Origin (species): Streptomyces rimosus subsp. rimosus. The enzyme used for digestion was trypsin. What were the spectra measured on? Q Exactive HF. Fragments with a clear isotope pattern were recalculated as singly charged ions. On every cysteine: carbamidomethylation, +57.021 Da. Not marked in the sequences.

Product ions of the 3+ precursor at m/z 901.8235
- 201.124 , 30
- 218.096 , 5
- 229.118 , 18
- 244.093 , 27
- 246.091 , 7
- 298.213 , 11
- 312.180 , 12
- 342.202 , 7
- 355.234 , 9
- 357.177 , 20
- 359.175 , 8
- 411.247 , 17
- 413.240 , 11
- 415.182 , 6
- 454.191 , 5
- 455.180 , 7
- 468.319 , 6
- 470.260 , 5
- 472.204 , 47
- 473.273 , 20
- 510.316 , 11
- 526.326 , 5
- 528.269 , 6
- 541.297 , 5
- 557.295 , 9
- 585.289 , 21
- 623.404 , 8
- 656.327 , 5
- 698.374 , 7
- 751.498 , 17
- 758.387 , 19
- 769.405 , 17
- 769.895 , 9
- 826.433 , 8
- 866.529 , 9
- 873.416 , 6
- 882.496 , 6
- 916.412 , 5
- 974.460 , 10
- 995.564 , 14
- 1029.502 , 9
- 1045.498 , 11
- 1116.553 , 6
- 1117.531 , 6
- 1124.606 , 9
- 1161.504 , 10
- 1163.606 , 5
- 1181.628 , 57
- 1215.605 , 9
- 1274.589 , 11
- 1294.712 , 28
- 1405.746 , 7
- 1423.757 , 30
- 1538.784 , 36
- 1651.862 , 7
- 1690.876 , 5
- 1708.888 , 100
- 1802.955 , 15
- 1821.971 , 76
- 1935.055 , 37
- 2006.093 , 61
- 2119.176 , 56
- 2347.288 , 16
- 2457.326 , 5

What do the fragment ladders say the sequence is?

The precursor has m/z 901.8235 and charge 3+, which gives a neutral mass of 2702.449 Da.

y series, read from the C-terminus, beginning at water plus a proton (19.018):
y2 312.180: +293.162 = possibly H + R
y3 411.247: +99.067 = V
y4 510.316: +99.069 = V
y5 623.404: +113.088 = L/I
y6 751.498: +128.094 = K
y7 866.529: +115.031 = D
y9 1124.606: +258.077 = a mass that would fit E + E
y10 1181.628: +57.022 = G
y11 1294.712: +113.084 = L/I
y12 1423.757: +129.045 = E
y13 1538.784: +115.027 = D
y14 1651.862: +113.078 = L/I
y16 1821.971: +170.109 = possibly A + V, or G + L/I
y17 1935.055: +113.084 = L/I
y18 2006.093: +71.038 = A
y19 2119.176: +113.083 = L/I
y21 2347.288: +228.112 = possibly D + L/I, or E + V, or M + P
Delta mass, final y ion to intact peptide (MH+): 356.17 = residues not identified by this step

The b-ion series, read from the N-terminus, with a start of 1.007 (one proton):
b2 229.118: +228.111 = possibly D + L/I, or E + V, or M + P
b3 357.177: +128.059 = Q
b4 472.204: +115.027 = D
b5 585.289: +113.085 = L/I
b6 698.374: +113.085 = L/I
b7 769.405: +71.031 = A
b8 882.496: +113.091 = L/I
b 1708.888: +826.392 = residues not identified by this step

Between the cleavages of b 1708.888 and y 1124.606, by the precursor mass: 129.03 = E
Between the cleavages of b 1708.888 and y 866.529, by the precursor mass: 129.05 = E

That gives <gap 228.111>QDLLAL<gap 170.109>LDELGEEDKLVV<gap 293.162>; these steps do not settle the rest. Leu and Ile weigh the same, so both are written L.

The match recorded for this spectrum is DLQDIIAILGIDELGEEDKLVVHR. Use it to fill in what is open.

228.111 Da is DL, whose residues add up to 228.111.
170.109 Da is LG, whose residues add up to 170.106.
293.162 Da is HR, whose residues add up to 293.160.
Peptide mass: 2702.449 Da (calculated).

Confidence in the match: near certain
Identified fragments: a2+ 201.124, b2+ 229.118, internal-QD 244.093, internal-IIA 298.213, y2+ 312.180, internal-DII 342.202, internal-AILG 355.234, b3+ 357.177, y3+ 411.247, internal-DIIA 413.240, internal-GIDE 415.182, b4-H2O+ 454.191, b4-NH3+ 455.180, internal-LQDI 470.260, b4+ 472.204, y4+ 510.316, a5+ 557.295, b5+ 585.289, y5+ 623.404, b6+ 698.374, y6+ 751.498, b7+ 769.405, y13++ 769.895, y14++ 826.433, y7+ 866.529, b8+ 882.496, y9+ 1124.606, y10+ 1181.628, y11+ 1294.712, y12-H2O+ 1405.746, y12+ 1423.757, y13+ 1538.784, y14+ 1651.862, b16-H2O+ 1690.876, b16+ 1708.888, y16+ 1821.971, y17+ 1935.055, y18+ 2006.093, y19+ 2119.176, y21+ 2347.288, y22-H2O+ 2457.326